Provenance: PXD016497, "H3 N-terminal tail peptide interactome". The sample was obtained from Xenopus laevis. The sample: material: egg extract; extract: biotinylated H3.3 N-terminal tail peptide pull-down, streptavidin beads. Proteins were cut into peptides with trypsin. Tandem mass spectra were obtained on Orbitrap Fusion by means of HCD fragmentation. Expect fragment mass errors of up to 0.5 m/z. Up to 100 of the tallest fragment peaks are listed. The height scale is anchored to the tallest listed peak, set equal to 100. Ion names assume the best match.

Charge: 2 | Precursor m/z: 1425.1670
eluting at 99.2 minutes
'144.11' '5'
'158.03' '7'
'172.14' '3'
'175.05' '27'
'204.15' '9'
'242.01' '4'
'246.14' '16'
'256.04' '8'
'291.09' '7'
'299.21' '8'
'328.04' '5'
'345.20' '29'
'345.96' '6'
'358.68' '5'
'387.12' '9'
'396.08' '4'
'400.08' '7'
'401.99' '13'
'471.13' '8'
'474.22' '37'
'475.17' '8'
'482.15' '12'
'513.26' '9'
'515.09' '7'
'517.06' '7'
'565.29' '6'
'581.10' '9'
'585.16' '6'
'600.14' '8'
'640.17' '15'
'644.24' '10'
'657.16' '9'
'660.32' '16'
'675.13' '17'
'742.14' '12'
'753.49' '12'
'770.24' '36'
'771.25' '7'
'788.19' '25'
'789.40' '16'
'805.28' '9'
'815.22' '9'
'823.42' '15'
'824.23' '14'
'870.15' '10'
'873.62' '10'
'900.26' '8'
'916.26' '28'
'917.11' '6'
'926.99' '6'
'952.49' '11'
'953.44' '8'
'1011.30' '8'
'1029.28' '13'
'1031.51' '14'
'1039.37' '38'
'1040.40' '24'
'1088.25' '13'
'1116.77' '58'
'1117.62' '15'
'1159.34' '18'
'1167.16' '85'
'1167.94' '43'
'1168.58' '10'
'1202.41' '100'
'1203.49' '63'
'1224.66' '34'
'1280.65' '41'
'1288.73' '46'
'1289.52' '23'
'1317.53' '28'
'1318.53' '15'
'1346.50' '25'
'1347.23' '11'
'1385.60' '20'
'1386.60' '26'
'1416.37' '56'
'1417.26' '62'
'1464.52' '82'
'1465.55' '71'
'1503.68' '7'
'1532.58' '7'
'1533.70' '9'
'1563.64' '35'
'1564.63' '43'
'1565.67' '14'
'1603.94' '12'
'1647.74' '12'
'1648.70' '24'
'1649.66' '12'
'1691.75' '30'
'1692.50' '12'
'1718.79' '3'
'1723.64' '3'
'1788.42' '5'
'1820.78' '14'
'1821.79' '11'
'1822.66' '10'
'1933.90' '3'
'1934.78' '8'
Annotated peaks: 1202.41 (y9), 1167.16 (y19++), 1464.52 (y11), 1465.55 (y11 iso1), 1203.49 (y9 iso1), 1116.77 (y18++), 1416.37 (parent-H2O++), 1288.73 (y21++), 1564.63 (y12 iso1), 1039.37 (y8), 474.22 (y4), 770.24 (b8-H2O), 1563.64 (y12), 1224.66 (y20++), 1691.75 (y13), 345.20 (y3), 1317.53 (y10), 916.26 (b9), 175.05 (y1), 788.19 (b8), 1040.40 (y8 iso1), 1385.60 (b13), 675.13 (b7), 246.14 (y2 or a3), 660.32 (y5), 823.42 (y6), 1318.53 (y10 iso1), 1031.51 (y16++), 1820.78 (y14), 401.99 (b4), 1029.28 (b10), 1088.25 (y17++), 1647.74 (b15), 952.49 (y7), 1821.79 (y14 iso1), 657.16 (b7-H2O), 805.28 (y6-H2O), 256.04 (b3-H2O), 953.44 (y7 iso1), 600.14 (b6-H2O), 1011.30 (b10-H2O), 475.17 (y4 iso1), 517.06 (b5), 1532.58 (b14), 158.03 (y1-NH3), 917.11 (b9 iso1), 328.04 (y3-NH3), 1933.90 (y15)
Candidate: GTDQDTGIQLEKVFDYSEYWEVAR
Match confidence: 0.99
Close rivals: none in contention
Explained intensity: 66%
Cleavages seen: 20 of 23
Order not fixed by the main ion series: G1-D3, V22-A23